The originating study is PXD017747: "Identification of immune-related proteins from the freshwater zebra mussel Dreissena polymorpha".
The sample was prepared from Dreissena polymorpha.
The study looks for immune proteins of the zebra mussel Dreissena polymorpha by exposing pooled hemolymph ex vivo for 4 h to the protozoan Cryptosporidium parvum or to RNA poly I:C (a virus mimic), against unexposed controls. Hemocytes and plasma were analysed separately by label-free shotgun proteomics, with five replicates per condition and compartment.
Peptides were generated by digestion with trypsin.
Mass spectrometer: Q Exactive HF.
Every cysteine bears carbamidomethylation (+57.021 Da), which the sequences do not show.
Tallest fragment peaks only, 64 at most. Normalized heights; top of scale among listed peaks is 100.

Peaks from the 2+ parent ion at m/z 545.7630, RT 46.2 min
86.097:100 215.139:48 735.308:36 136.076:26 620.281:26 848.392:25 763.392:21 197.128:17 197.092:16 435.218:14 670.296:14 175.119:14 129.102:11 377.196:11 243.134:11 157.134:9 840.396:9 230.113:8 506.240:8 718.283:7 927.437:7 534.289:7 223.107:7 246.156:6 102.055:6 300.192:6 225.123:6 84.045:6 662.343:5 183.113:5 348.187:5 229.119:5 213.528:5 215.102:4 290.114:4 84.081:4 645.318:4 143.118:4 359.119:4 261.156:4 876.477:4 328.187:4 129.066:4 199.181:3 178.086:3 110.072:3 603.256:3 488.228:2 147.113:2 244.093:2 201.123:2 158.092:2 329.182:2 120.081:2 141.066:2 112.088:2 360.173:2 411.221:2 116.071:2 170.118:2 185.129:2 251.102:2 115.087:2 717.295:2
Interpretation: ELLDNEMAR
Chance of being right: 99%
Molecular formula: C44H75N13O17S; Calculated mass: 1089.5125 Da; Mass error: -0.9 ppm; Bond coverage: 7 of 8; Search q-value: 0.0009; Source protein: C-type lectin domain-containing protein (DPMN_120868, A0A9D4GPR0); Species: Dreissena polymorpha; Precursor neutral mass: 1089.511 Da; Stretches of unproven order: E1-L2
Labelled peaks: 175.119 -> y(1)+ | 246.156 -> y(2)+ | 377.196 -> y(3)+ | 506.240 -> y(4)+ | 620.281 -> y(5)+ | 735.308 -> y(6)+ | 848.392 -> y(7)+ | 243.134 -> b(2)+ | 158.092 -> y(1)-NH3+ | 360.173 -> y(3)-NH3+ | 488.228 -> y(4)-H2O+ | 603.256 -> y(5)-NH3+ | 717.295 -> y(6)-H2O+ | 718.283 -> y(6)-NH3+ | 225.123 -> b(2)-H2O+ | 102.055 -> a(1)+ | 215.139 -> a(2)+ | 201.123 -> int(LD-CO) | 229.119 -> int(LD) | 244.093 -> int(NE) | 359.119 -> int(DNE) | 84.045 -> imm E-H2O | 86.097 -> imm L/I | 112.088 -> imm R-NH3